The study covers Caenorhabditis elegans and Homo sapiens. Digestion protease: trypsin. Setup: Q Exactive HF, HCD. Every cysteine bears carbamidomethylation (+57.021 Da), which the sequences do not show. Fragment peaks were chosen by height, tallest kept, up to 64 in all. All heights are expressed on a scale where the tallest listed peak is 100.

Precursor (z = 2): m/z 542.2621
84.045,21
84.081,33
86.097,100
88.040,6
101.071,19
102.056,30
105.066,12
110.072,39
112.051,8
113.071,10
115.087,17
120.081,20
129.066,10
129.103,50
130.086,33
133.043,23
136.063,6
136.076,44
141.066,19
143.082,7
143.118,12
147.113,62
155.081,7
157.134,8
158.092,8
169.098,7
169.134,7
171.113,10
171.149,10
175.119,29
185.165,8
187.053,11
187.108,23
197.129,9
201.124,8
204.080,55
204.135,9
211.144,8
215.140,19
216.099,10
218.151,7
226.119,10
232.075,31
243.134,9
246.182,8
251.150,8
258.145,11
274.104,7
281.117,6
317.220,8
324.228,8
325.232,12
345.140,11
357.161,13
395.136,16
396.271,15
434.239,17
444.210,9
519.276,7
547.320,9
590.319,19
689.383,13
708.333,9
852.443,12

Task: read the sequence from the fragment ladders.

Precursor m/z = 542.2621, charge = 2+, neutral mass = 1082.510 Da.

Starting from water plus a proton (19.018), the y series reads from the C-terminus:
y1 147.113: +128.095 = K
y2 246.182: +99.069 = V
y3 317.220: +71.038 = A
y5 519.276: +202.056 = a gap that may be D + S (this step gives no order)
y6 590.319: +71.043 = A
y7 689.383: +99.064 = V
y8 852.443: +163.060 = Y
Between the last y ion and the whole peptide (MH+): 231.07 = a gap that may be A + C(+57.02) (this step gives no order)

With a proton (1.007) as the starting point, the b ladder from the N-terminus reads:
b2 232.075: +231.068 = a gap that may be A + C(+57.02) (this step gives no order)
b3 395.136: +163.061 = Y

Partial sequence: [gap 231.068]YVA[gap 202.056]AVK.

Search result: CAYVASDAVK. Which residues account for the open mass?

231.068 Da is C(cam)A, whose residues add up to 231.068.
202.056 Da is SD, whose residues add up to 202.059.
Whole peptide: calculated 1082.507 Da, measured 1082.510.

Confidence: secure
Peak annotations: 147.113 y1, 246.182 y2, 317.220 y3, 519.276 y5, 590.319 y6, 689.383 y7, 852.443 y8, 232.075 b2, 395.136 b3, 129.103 y1-18, 130.086 y1-17, 133.043 a1, 204.080 a2, 258.145 internal VAS, 274.104 internal ASD, 345.140 internal ASDA, 84.081 K-17 immonium, 88.040 D immonium, 136.076 Y immonium